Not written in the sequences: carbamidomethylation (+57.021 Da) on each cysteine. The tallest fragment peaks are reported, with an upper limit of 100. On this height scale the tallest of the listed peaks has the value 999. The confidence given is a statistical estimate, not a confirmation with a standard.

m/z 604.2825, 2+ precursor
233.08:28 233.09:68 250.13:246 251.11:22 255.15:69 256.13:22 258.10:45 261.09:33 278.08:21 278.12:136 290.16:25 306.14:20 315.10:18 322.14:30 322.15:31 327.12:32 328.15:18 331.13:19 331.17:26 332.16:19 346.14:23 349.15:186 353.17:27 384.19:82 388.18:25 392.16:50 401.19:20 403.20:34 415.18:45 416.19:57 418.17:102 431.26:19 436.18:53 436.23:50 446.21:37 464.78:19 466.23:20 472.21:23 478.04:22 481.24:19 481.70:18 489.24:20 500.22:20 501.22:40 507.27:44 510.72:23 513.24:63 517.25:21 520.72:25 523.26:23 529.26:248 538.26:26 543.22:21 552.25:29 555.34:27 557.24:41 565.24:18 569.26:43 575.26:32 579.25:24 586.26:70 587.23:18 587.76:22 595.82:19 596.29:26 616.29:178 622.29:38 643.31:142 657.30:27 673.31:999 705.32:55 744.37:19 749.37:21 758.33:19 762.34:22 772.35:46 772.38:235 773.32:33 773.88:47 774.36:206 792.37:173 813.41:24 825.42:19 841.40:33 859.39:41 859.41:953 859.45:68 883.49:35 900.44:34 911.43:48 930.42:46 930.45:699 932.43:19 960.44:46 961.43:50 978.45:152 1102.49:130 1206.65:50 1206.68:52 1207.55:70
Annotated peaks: y6 673.31 | y8 859.41 | y9 930.45 | y4 529.26 | y7 772.38 | b3 349.15 | y5 616.29 | b2 278.12 | b4-H2O 418.17 | y2-NH3 255.15 | b4 436.18 | y3-NH3 415.18 | b2-NH3 261.09 | y8-H2O 841.40 | b6-NH3 575.26 | y10-H2O++ 538.26 | b5-H2O 517.25 | y6-H2O++ 328.15
Matches:
- NYASVGSPCPR (prob. 99%)
Molecular formula: C50H78N16O17S
Monoisotopic mass: 1206.5452 Da
Precursor error: +4.4 ppm
Share of listed intensity explained: 53%
Measured neutral mass: 1206.550 Da
Order not fixed by the main ion series: N1-Y2, P8-R11

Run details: Proteins were subjected to digestion with trypsin. Spectra from timsTOF Pro.